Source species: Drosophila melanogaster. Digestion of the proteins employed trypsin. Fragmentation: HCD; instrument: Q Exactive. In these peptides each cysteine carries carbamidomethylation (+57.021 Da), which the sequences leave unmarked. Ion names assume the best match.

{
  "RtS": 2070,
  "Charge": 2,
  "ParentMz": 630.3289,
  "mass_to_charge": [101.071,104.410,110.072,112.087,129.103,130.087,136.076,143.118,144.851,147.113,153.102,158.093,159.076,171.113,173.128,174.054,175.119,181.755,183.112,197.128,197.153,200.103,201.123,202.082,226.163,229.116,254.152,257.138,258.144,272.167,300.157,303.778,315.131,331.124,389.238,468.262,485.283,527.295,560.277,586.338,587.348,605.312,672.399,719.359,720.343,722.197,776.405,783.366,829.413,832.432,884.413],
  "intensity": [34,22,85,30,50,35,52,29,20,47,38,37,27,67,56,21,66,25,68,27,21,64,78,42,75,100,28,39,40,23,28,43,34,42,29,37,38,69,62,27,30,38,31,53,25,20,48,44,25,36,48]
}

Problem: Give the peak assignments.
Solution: 147.113 y(1) | 389.238 y(3) | 605.312 y(5) | 719.359 y(6) | 832.432 y(7) | 229.116 b(2) | 300.157 b(3) | 129.103 y(1)-H2O | 130.087 y(1)-NH3 | 258.144 y(2)-H2O | 201.123 a(2) | 315.131 int(DAQ) | 331.124 int(NSE) | 101.071 Q immonium

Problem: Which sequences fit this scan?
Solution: IDAQINSELEK
How sure: high

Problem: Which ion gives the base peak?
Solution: The ion observed at m/z 229.116 is b(2). It represents the first 2 residues (ID), charge 1+.